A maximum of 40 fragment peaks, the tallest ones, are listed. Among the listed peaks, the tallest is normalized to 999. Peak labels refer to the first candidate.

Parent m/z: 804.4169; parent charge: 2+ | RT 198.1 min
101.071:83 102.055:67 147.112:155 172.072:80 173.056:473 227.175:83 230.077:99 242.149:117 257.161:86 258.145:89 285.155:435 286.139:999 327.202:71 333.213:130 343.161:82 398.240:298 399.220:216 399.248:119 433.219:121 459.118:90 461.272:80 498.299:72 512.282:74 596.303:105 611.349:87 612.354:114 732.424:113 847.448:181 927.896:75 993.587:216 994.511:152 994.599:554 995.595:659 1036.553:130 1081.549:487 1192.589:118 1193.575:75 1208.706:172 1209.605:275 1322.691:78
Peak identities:
y1 +K 147.11
y3 +SV 333.21
y4 +Q 461.27
y7 +SAL 732.42
y8 +D 847.45
y9 +F 994.51
y10 +S 1081.55
y11 +Q 1209.61
y12 +L 1322.69
b1 +[Carbamyl]-E 173.06
b2 +L 286.14
b3 +L 399.22
y11-NH3 1192.59
b5-H2O 596.30
a2 258.15
internal LL 227.18
internal LQ 242.15
Imm-Q 101.07
Imm-E 102.06
Match: [Carbamyl]-ELLQSFDSALQSVK 99%
Mods: carbamylation on the N-terminus
Formula: C70H114N18O25
Calculated monoisotopic mass: 1606.8203 Da
Error: -0.6 ppm
Intensity explained: 52%
Precursor neutral mass: 1606.819 Da
Residues the ladder does not order: S8-L10, S12-V13

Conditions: The specimen is from Homo sapiens. The proteins had been digested by trypsin. Fragmentation was carried out by HCD.